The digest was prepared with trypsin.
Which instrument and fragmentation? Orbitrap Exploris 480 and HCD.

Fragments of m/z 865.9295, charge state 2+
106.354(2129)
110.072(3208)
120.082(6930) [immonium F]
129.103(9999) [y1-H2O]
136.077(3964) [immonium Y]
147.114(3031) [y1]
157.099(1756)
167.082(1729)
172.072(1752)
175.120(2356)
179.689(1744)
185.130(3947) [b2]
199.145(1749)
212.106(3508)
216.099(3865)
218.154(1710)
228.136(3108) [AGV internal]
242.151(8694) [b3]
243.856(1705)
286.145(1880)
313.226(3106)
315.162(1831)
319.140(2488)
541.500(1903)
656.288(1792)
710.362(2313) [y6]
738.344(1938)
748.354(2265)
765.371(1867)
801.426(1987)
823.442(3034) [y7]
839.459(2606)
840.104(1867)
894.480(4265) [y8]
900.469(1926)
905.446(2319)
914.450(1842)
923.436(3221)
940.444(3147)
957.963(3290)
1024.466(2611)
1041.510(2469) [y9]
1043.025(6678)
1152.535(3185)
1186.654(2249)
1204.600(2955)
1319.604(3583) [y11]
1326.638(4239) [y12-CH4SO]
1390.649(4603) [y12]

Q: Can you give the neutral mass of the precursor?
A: 1729.844 Da, which is the difference m/z − 1.00728 multiplied by 2.

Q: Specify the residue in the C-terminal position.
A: Lysine (K).

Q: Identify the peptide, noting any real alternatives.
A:
1) IAGVADYM[+15.9949]ALGVEMFK, probability 0.99

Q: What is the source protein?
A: inorganic diphosphatase (C3Y92_11915, A0A4P6HRG7, Solidesulfovibrio carbinolicus), residues 170 to 185.